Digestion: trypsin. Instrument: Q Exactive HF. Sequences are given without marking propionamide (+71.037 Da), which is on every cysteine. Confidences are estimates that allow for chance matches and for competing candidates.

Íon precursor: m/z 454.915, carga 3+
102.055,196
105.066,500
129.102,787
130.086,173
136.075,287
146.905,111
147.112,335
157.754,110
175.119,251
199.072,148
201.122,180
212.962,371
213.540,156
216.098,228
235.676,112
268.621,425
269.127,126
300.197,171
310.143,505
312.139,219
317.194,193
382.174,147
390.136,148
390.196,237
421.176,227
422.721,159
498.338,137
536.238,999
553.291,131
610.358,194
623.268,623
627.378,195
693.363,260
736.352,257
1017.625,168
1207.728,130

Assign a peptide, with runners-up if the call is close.
KKAGLELSPEM[Dioxidation]K, 90%

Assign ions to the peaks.
- y1, 147.11
- y2, 310.14
- y4, 536.24
- y4++, 268.62
- y5, 623.27
- y5++, 312.14
- y6, 736.35
- b2++, 129.10
- b5, 498.34
- b6, 627.38
- y1-NH3, 130.09
- y3-H2O, 421.18
- b6-NH3, 610.36
- internal LS, 201.12
- E immonium, 102.06

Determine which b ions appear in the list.
b2, b5 and b6.

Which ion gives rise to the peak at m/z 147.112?
The peak at m/z 147.112 is the ion y1, which here means the last residue (K), charge 1+.

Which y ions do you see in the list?
y1, y2, y4, y5 and y6.